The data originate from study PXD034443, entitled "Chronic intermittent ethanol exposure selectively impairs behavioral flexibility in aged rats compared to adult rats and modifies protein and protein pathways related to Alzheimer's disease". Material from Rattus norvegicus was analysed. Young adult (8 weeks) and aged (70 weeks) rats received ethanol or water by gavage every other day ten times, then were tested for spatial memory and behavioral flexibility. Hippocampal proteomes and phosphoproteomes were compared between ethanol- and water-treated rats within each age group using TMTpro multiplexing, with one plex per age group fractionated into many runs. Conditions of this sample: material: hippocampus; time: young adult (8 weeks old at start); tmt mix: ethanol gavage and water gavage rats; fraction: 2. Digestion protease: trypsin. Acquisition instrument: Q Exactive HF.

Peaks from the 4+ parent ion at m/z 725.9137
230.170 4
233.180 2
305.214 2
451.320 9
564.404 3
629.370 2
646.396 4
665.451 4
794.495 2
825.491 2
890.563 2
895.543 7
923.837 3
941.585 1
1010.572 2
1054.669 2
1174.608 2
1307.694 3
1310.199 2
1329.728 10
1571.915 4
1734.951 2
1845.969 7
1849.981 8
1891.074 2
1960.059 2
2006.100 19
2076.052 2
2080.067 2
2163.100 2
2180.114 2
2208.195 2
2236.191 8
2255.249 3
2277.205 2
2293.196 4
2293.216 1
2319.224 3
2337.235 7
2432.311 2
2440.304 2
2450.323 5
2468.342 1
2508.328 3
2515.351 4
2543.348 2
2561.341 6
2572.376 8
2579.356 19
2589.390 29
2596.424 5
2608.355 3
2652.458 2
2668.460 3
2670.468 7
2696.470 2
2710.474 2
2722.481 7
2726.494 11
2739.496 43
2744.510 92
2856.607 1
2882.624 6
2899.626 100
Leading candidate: [+304.2071]-QGRPVVIC[+57.0215]DK[+304.2071]EDTETIK[+304.2071]
How sure: confident, 99%
Alternatives: none
Modified residues: a TMTpro tag on the N-terminus, carbamidomethylation on C8, a TMTpro tag on K10 and a TMTpro tag on K17; Theoretical neutral mass: 2899.6259 Da; Matched intensity: 21%; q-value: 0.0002; Organism: Rattus norvegicus
Ion assignments: 451.320: y1; 564.404: y2; 665.451: y3; 794.495: y4; 895.543: y5; 1010.572: y6; 1571.915: y8; 1960.059: y11; 2255.249: y14; 646.396: b3; 941.585: b6; 1054.669: b7; 1329.728: b9; 1891.074: b11; 2006.100: b12; 2236.191: b14; 2337.235: b15; 2450.323: b16; 629.370: b3-NH3; 825.491: b5-NH3; 2319.224: b15-H2O; 2432.311: b16-H2O; 2208.195: a14; 305.214: cleaved tag